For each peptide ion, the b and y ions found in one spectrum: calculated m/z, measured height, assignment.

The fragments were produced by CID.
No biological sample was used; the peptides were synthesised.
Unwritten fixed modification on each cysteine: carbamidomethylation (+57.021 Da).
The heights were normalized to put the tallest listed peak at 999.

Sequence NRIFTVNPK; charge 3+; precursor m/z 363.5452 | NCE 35
136.079	30	b2++
147.113	305	y1
179.608	41	y3++
192.621	62	b3++
229.142	157	y4++
244.166	245	y2
266.156	354	b4++
271.151	287	b2
279.666	505	y5++
316.679	866	b5++
353.200	234	y6++
366.214	13	b6++
384.235	642	b3
409.742	110	y7++
423.235	142	b7++
457.277	999	y4
471.761	364	b8++
487.793	254	y8++
531.304	239	b4
558.325	953	y5
632.352	72	b5
705.393	48	y6
731.420	12	b6
845.463	2	b7

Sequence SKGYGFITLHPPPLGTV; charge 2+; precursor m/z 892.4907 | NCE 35
273.156	2	b3
276.155	3	y3
389.239	4	y4
409.232	6	y8++
436.219	22	b4
484.266	7	b9++
486.292	60	y5
493.241	12	b5
516.298	3	y10++
552.795	4	b10++
583.345	120	y6
601.322	6	b11++
640.309	51	b6
646.374	14	y12++
649.848	13	b12++
680.398	999	y7
698.375	17	b13++
753.393	138	b7
754.917	97	b14++
756.417	23	y14++
783.427	96	b15++
784.927	58	y15++
817.457	153	y8
833.951	80	b16++
848.975	53	y16++
854.441	48	b8
930.541	39	y9
967.525	110	b9
1031.588	197	y10
1104.584	951	b10
1144.672	111	y11
1201.636	51	b11
1291.741	44	y12
1298.689	21	b12
1348.762	96	y13
1395.742	3	b13
1508.826	5	b14
1511.826	24	y14
1565.848	3	b15
1568.847	90	y15

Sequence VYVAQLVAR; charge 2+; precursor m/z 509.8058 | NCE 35
175.119	52	y1
246.156	153	y2
263.139	407	b2
293.687	8	y5++
329.206	7	y6++
345.224	147	y3
362.207	182	b3
378.740	70	y7++
433.245	110	b4
458.309	144	y4
460.272	81	y8++
561.303	72	b5
586.367	204	y5
657.404	552	y6
674.387	135	b6
756.473	999	y7
773.456	181	b7
844.493	73	b8
919.536	41	y8

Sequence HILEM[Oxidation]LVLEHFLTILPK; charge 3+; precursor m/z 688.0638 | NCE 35
244.166	472	y2
247.142	20	b4++
251.150	147	b2
286.194	24	y5++
320.660	42	b5++
357.250	195	y3
364.234	62	b3
377.202	13	b6++
416.271	270	y7++
426.736	95	b7++
470.334	205	y4
483.278	66	b8++
484.800	274	y8++
493.277	93	b4
549.321	39	y9++
571.381	236	y5
616.329	311	b10++
640.312	128	b5
655.398	289	y11++
746.405	117	b12++
753.396	176	b6
785.457	89	y13++
796.929	419	b13++
831.534	255	y7
849.979	118	y14++
852.465	180	b7
853.471	467	b14++
906.521	999	y15++
910.013	981	b15++
958.539	62	b16++
963.063	277	y16++
965.549	91	b8
968.593	126	y8
1094.591	126	b9
1097.635	137	y9
1210.719	126	y10
1231.650	10	b10
1309.788	35	y11
1422.872	15	y12
1491.803	8	b12
1569.907	16	y13

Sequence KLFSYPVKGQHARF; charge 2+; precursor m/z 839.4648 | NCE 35
242.186	4	b2
322.187	13	y2
389.255	30	b3
393.224	19	y3
418.239	2	b7++
422.233	12	y7++
471.767	5	y8++
476.287	21	b4
520.293	68	y9++
530.283	43	y4
601.825	40	y10++
639.350	245	b5
643.356	7	b11++
645.341	48	y11++
658.342	44	y5
715.363	297	y6
718.875	322	y12++
736.403	35	b6
756.925	269	b13++
775.417	276	y13++
843.458	36	y7
942.527	38	y8
963.566	107	b8
1020.588	10	b9
1039.580	999	y9
1148.646	24	b10
1202.643	131	y10
1285.705	30	b11
1289.675	122	y11
1356.742	19	b12
1436.743	50	y12
1549.827	21	y13

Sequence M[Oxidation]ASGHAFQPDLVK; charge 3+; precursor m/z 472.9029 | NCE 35
147.113	31	y1
219.080	143	b2
246.181	24	y2
250.600	43	b5++
286.118	179	b6++
286.176	179	y5++
306.112	21	b3
359.265	154	y3
359.652	154	b7++
363.133	19	b4
423.682	205	b8++
423.740	205	y7++
459.258	57	y8++
500.192	71	b5
527.788	59	y9++
529.722	42	b10++
556.298	156	y10++
571.229	785	b6
571.345	785	y5
586.264	57	b11++
599.814	999	y11++
635.333	429	y12++
635.798	429	b12++
699.404	129	y6
718.298	76	b7
846.356	108	b8
846.472	108	y7
917.509	26	y8
1058.436	1	b10
1171.520	3	b11

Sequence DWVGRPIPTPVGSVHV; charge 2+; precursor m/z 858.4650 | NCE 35
255.145	91	y2
302.114	31	b2
354.214	22	y3
398.222	2	y8++
401.182	14	b3
441.246	18	y4
458.203	8	b4
461.251	5	b8++
498.267	108	y5
503.290	11	y10++
560.301	9	b10++
597.336	15	y6
614.305	132	b5
629.867	27	y12++
638.346	34	b12++
658.378	163	y13++
681.862	45	b13++
694.388	201	y7
707.912	120	y14++
711.357	15	b6
731.396	39	b14++
795.436	26	y8
799.926	999	b15++
800.952	843	y15++
824.441	430	b7
892.489	263	y9
921.494	12	b8
1005.573	32	y10
1022.542	240	b9
1102.625	164	y11
1119.595	7	b10
1218.663	195	b11
1258.727	10	y12
1275.684	55	b12
1315.748	62	y13
1362.716	75	b13
1414.817	15	y14
1461.785	651	b14
1598.844	1	b15

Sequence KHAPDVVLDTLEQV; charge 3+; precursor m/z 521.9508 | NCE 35
169.103	2	b3++
246.145	78	y2
266.161	4	b2
275.143	6	b5++
324.677	6	b6++
337.198	3	b3
374.211	42	b7++
375.187	35	y3
430.753	70	b8++
434.251	23	b4
488.267	43	b9++
488.271	43	y4
538.790	70	b10++
549.278	7	b5
589.319	13	y5
595.332	327	b11++
648.346	10	b6
659.854	572	b12++
704.346	16	y6
718.375	11	y13++
723.883	999	b13++
747.415	10	b7
817.430	12	y7
860.499	3	b8
916.499	2	y8
975.526	2	b9
1015.567	1	y9
1076.573	1	b10
1130.594	1	y10
1189.658	1	b11
1318.700	1	b12

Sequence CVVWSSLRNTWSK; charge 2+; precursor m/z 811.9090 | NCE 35
234.145	49	y2
260.106	269	b2
359.175	411	b3
396.212	4	y6++
420.224	138	y3
496.270	20	y8++
521.272	87	y4
539.786	32	y9++
545.254	116	b4
602.301	61	b10++
632.825	378	y10++
635.315	159	y5
682.359	838	y11++
695.340	46	b11++
719.318	35	b6
731.894	69	y12++
738.856	78	b12++
791.416	322	y6
832.402	26	b7
904.500	219	y7
988.503	241	b8
991.532	460	y8
1078.564	999	y9
1102.546	167	b9
1203.594	470	b10
1264.643	961	y10
1363.712	444	y11
1389.673	618	b11
1462.780	3	y12
1476.705	252	b12

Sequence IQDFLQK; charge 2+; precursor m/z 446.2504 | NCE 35
147.113	25	y1
242.150	257	b2
268.166	1	y4++
275.171	21	y2
325.679	1	y5++
357.177	45	b3
388.255	28	y3
389.708	91	y6++
504.245	19	b4
535.324	73	y4
617.329	21	b5
650.351	999	y5
745.388	32	b6
778.409	208	y6

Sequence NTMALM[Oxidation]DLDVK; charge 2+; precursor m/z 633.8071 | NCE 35
216.098	216	b2
246.181	181	y2
295.163	10	y5++
347.138	154	b3
361.208	287	y3
368.681	3	y6++
418.175	213	b4
425.223	11	y7++
460.742	23	y8++
474.292	88	y4
526.262	367	y9++
531.260	126	b5
576.786	183	y10++
589.319	205	y5
678.295	70	b6
736.355	427	y6
793.322	54	b7
849.439	677	y7
906.406	202	b8
920.476	999	y8
1021.433	301	b9
1051.516	771	y9
1120.501	288	b10
1152.564	3	y10

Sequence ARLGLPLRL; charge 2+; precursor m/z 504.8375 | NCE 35
228.146	197	b2
249.674	12	y4++
256.171	10	b5++
288.203	26	y2
304.698	118	b6++
306.216	24	y5++
341.230	56	b3
361.240	21	b7++
398.251	38	b4
401.287	12	y3
439.290	999	b8++
469.319	57	y8++
498.340	459	y4
511.335	368	b5
608.388	21	b6
611.424	56	y5
668.445	420	y6
721.472	348	b7
781.529	623	y7
877.573	11	b8

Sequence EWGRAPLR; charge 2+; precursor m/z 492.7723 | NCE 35
175.119	146	y1
265.130	4	b4++
288.203	35	y2
306.701	13	y5++
316.129	8	b2
335.211	36	y6++
349.174	6	b6++
373.151	13	b3
385.256	137	y3
428.251	999	y7++
456.293	214	y4
529.252	53	b4
600.289	31	b5
612.394	13	y5
669.415	16	y6
697.342	12	b6
810.426	218	b7
855.495	23	y7